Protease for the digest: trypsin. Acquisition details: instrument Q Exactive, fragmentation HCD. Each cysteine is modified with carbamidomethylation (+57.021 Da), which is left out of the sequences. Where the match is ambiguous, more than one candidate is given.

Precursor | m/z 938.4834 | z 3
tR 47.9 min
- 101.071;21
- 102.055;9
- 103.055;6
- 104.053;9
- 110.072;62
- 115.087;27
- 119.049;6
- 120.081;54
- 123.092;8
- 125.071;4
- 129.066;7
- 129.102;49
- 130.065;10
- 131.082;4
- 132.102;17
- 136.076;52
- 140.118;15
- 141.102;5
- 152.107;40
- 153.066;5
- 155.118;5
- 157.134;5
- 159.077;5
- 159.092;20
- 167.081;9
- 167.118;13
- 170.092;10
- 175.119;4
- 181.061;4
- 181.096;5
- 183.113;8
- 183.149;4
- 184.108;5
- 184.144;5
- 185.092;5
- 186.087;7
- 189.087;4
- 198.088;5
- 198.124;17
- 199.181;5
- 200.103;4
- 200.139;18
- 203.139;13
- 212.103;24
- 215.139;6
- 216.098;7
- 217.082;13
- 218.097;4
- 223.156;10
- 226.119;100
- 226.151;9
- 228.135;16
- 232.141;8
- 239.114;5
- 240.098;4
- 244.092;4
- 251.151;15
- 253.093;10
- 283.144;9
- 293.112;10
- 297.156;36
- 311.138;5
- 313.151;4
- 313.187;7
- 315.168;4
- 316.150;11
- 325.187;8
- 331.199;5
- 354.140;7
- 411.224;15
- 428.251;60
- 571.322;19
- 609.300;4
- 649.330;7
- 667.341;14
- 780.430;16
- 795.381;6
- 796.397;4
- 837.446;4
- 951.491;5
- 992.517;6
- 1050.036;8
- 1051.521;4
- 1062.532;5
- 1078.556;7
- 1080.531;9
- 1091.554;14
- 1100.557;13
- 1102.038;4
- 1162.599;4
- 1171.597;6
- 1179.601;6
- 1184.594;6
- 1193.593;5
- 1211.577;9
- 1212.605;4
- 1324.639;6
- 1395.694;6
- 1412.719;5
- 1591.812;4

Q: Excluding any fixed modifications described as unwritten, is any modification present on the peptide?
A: Yes, this peptide carries crotonylation on K14.

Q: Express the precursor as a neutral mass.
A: 2812.428 Da, found by subtracting 1.00728 from the m/z and multiplying the difference by 3.

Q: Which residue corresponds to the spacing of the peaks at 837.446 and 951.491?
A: Difference 114.045, in line with asparagine (N) (residue mass 114.043).

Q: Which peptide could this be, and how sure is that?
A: SEVLTHIGNEMLAK(cr)GVVHDTWPQAL (probable, 90%)

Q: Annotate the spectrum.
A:
110.072 imm(H)
428.251 y4
297.156 int(PQA)
101.071 imm(Q)
159.092 imm(W)
132.102 y1
780.430 b7
411.224 b4-18
1091.554 b20-18^2+
667.341 b6
203.139 y2
1100.557 b20^2+
217.082 b2
316.150 b3
102.055 imm(E)
104.053 imm(M)
1211.577 b11
1080.531 b10
1050.036 b19^2+
325.187 int(AK(cr)G)
649.330 b6-18
354.140 int(HDT)
313.187 y3-18
1184.594 b21-18^2+
1395.694 b13
992.517 b18^2+
331.199 y3
1193.593 b21^2+
951.491 b9
189.087 a2
1591.812 b14
837.446 b8

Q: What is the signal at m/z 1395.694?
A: mz=1395.694; ion=b13; description=the first 13 residues (SEVLTHIGNEMLA), charge 1+

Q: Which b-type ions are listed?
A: b2, b3, b6, b7, b8, b9, b10, b11, b13, b14, b18, b19, b20 and b21.

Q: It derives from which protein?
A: PTS system galactitol-specific EIIA component (gatA, P69814), residues 16 to 40.

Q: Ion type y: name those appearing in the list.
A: y1, y2, y3 and y4.